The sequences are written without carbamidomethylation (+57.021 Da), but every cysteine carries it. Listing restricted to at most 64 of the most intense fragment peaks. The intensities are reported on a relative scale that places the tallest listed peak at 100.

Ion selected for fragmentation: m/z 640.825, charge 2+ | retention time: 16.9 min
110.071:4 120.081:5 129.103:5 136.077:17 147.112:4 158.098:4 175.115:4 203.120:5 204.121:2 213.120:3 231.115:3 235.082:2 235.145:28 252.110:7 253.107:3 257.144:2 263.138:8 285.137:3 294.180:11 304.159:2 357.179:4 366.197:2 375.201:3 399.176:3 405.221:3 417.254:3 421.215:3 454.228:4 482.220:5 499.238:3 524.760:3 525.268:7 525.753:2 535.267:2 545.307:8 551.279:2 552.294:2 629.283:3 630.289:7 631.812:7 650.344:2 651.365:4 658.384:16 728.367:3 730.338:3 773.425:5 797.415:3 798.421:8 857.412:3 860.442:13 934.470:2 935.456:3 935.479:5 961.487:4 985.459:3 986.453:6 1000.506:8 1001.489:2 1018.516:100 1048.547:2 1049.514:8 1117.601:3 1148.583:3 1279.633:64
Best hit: YVGTSDLQLER [99%]
Mods: none | Theoretical neutral mass: 1279.6408 Da | Explained intensity: 48% | Bond coverage: 8 of 10
Peaks accounted for:
110.071 4 ?
120.081 5 ?
129.103 5 ?
136.077 17 imm. Y
147.112 4 ?
158.098 4 ?
175.115 4 ?
203.120 5 ?
204.121 2 ?
213.120 3 ?
231.115 3 ?
235.082 2 ?
235.145 28 a(2)
252.110 7 ?
253.107 3 ?
257.144 2 ?
263.138 8 b(2)
285.137 3 ?
294.180 11 ?
304.159 2 y(2)
357.179 4 ?
366.197 2 ?
375.201 3 ?
399.176 3 ?
405.221 3 ?
417.254 3 ?
421.215 3 b(4)
454.228 4 ?
482.220 5 ?
499.238 3 ?
524.760 3 ?
525.268 7 ?
525.753 2 ?
535.267 2 ?
545.307 8 y(4)
551.279 2 ?
552.294 2 ?
629.283 3 ?
630.289 7 ?
631.812 7 prec-H2O 2+
650.344 2 ?
651.365 4 ?
658.384 16 y(5)
728.367 3 ?
730.338 3 ?
773.425 5 y(6)
797.415 3 ?
798.421 8 ?
857.412 3 ?
860.442 13 y(7)
934.470 2 ?
935.456 3 ?
935.479 5 ?
961.487 4 y(8)
985.459 3 ?
986.453 6 ?
1000.506 8 y(9)-H2O
1001.489 2 y(9)-NH3
1018.516 100 y(9)
1048.547 2 ?
1049.514 8 ?
1117.601 3 y(10)
1148.583 3 ?
1279.633 64 ?

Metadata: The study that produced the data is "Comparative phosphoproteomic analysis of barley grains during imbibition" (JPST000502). Sample conditions: organism: Hordeum vulgare; strain: Golden Promise; material: embryo; extract: phosphopeptide enrichment (HAMMOC, titania). Cleaved with trypsin. For these measurements the instrument was TripleTOF 5600.